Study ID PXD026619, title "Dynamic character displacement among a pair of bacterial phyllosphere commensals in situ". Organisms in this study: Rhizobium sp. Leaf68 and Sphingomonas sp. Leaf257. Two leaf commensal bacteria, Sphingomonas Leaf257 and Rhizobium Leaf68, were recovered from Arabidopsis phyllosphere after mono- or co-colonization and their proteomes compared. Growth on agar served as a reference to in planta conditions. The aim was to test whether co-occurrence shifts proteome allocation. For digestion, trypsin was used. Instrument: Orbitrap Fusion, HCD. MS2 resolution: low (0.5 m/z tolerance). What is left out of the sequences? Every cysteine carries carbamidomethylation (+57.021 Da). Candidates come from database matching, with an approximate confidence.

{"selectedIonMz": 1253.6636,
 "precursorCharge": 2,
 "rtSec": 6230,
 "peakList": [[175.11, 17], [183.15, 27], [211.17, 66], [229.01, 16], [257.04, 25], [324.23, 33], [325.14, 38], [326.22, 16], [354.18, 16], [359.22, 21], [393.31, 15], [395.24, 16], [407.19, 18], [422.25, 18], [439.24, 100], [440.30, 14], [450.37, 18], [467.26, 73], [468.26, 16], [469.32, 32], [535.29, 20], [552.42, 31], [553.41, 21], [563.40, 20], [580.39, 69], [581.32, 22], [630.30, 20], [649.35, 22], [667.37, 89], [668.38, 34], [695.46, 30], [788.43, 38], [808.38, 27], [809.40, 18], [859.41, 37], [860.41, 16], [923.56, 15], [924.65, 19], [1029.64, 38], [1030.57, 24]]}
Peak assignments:
175.11 → y1
359.22 → y3
630.30 → y6
788.43 → y8
859.41 → y9
1029.64 → y11
257.04 → b3
354.18 → b4
467.26 → b5
580.39 → b6
695.46 → b7
808.38 → b8
923.56 → b9
450.37 → b5-NH3
563.40 → b6-NH3
439.24 → a5
667.37 → a7
229.01 → a3 or y2-NH3
468.26 → b5 M+1
581.32 → b6 M+1
809.40 → b8 M+1
860.41 → y9 M+1
1030.57 → y11 M+1
Sequence: AGQPLIDLDPATADVGLASAAAELAR [0.99]
Modified residues: none; Elemental formula: C108H180N30O38; Share of listed intensity explained: 63%; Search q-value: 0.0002; Measured neutral mass: 2505.313 Da; Order not shown by the fragments: A1-Q3, P10-V15, G16-L17, S19-A20, A21-E23, L24-A25